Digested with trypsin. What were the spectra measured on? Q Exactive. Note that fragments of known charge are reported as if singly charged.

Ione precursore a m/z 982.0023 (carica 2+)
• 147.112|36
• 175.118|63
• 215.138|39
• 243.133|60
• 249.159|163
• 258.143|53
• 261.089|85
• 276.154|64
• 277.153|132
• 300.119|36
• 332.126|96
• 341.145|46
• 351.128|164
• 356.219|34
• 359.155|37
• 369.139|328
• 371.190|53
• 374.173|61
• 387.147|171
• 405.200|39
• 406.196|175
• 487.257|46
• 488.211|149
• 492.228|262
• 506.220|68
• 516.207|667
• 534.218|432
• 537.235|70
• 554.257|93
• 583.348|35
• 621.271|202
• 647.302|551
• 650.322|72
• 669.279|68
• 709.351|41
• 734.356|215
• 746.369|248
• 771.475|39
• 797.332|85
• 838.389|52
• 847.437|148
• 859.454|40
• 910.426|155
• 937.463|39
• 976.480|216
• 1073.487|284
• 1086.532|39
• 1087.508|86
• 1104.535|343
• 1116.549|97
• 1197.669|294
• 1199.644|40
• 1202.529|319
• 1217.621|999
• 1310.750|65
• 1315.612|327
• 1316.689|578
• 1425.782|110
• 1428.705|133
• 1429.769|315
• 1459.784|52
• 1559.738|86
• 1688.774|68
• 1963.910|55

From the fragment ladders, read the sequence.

For precursor m/z 982.0023 and charge 2+: neutral mass 1961.990 Da.

The y series is read from the C-terminus and starts from water plus a proton (19.018):
y1 147.112: +128.094 = K
y2 276.154: +129.042 = E
y3 405.200: +129.046 = E
y4 492.228: +87.028 = S
y5 621.271: +129.043 = E
y6 734.356: +113.085 = L/I
y7 847.437: +113.081 = L/I
y8 976.480: +129.043 = E
y9 1104.535: +128.055 = Q
y10 1217.621: +113.086 = L/I
y11 1316.689: +99.068 = V
y12 1429.769: +113.080 = L/I
From the final y ion to the full peptide (MH+): 533.23 = a gap (residues unknown)

Start at 1.007 (a proton) and follow the b series from the N-terminus:
b ion 300.119: +299.112 = a gap (residues unknown)
b ion 387.147: +87.028 = S
b ion 534.218: +147.071 = F
b ion 647.302: +113.084 = L/I
b ion 746.369: +99.067 = V
b ion 859.454: +113.085 = L/I
b ion 1116.549: +257.095 = a gap that may be E + Q (this step gives no order)

What the steps support is (299.112 Da)SFLVLQELLESEEK; they leave the rest open. Mass does not tell L from I, so L stands for either.

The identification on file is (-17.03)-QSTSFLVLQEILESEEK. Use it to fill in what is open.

The gap of 299.112 is (-17.03)-QST, calculated 299.112.
Peptide mass: 1961.983 Da (calculated).

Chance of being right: 0.99
Peak identities:
ion	m/z
y1	147.11
int. EI-CO	215.14
int. EI	243.13
y2-H2O	258.14
y2	276.15
b3	300.12
int. EIL	356.22
a4	359.16
b4-H2O	369.14
int. LQE	371.19
b4	387.15
y3	405.20
y4	492.23
a5	506.22
b5-H2O	516.21
b5	534.22
y5	621.27
b6	647.30
y6	734.36
b7	746.37
y7	847.44
b8	859.45
y8	976.48
y9-H2O	1086.53
y9-NH3	1087.51
y9	1104.54
b10	1116.55
y10	1217.62
y11	1316.69
y12	1429.77